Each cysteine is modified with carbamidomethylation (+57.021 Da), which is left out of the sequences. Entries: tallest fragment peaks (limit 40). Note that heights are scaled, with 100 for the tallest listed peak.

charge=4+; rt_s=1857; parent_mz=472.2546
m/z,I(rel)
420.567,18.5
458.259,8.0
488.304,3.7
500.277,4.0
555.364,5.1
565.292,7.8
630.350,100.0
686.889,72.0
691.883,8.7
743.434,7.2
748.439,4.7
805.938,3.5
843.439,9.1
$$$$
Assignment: DGNNILLFRPEENAKR
Estimated confidence: very likely, 90%
Modifications: none; Molecular formula: C81H132N26O26; Calculated monoisotopic mass: 1884.9806 Da; Precursor mass error: +4.6 ppm; Matched intensity: 91%; Backbone bonds with an ion: 6 of 15; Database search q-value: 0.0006; Measured neutral mass: 1884.989 Da
Interpreted peaks:
y(10)²⁺ 630.350
y(11)²⁺ 686.889
y(10)³⁺ 420.567
y(7) 843.439
y(11)³⁺ 458.259
y(9)-NH3²⁺ 565.292
y(12)²⁺ 743.434
y(8)²⁺ 500.277
y(4) 488.304

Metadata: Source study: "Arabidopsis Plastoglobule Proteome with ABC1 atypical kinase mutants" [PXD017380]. The sample is from Arabidopsis thaliana. Sample conditions: strain: Col-0; time: 2.5 weeks growth; medium: soil, 16 hour photoperiod. The protease here was trypsin. The measurements were made on Q Exactive.